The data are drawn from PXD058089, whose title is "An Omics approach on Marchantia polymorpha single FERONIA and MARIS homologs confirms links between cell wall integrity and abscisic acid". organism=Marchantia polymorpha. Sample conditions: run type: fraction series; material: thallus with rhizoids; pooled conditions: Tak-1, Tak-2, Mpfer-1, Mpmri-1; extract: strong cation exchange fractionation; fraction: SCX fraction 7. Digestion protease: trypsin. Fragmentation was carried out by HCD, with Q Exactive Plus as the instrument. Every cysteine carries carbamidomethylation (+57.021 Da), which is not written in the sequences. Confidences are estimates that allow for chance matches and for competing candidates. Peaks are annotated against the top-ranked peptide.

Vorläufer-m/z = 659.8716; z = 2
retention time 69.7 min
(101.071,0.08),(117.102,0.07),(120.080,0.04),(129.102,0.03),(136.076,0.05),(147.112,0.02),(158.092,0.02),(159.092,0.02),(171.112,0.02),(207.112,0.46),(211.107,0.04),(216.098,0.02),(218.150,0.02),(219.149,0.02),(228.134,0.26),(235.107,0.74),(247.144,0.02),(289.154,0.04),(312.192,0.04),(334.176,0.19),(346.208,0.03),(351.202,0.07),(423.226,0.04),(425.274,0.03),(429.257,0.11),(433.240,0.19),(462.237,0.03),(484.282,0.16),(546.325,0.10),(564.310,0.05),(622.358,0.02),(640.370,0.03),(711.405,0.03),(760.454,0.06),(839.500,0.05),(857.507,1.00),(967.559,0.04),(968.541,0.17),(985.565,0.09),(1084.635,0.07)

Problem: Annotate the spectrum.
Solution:
147.112,y1
218.150,y2
346.208,y3
433.240,y4
546.325,y5
760.454,y7
857.507,y8
429.257,y8^2+
985.565,y9
1084.635,y10
235.107,b2
334.176,b3
462.237,b4
129.102,y1-H2O
839.500,y8-H2O
967.559,y9-H2O
968.541,y9-NH3
484.282,y9-H2O^2+
207.112,a2
216.098,internal SQ
219.149,internal FV-CO
228.134,internal VQ
247.144,internal FV
312.192,internal PTL
425.274,internal PTLI
101.071,immonium Q
120.080,immonium F

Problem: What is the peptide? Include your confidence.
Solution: SFVQPTLISQAK - 99%

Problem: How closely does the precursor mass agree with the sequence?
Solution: The expected m/z is 659.8719, making the error -0.5 ppm.

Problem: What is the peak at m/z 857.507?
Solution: It is y8 at m/z 857.507: the last 8 residues (PTLISQAK), charge 1+.

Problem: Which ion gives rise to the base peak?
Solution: The signal at m/z 857.507 corresponds to y8, namely the last 8 residues (PTLISQAK), charge 1+.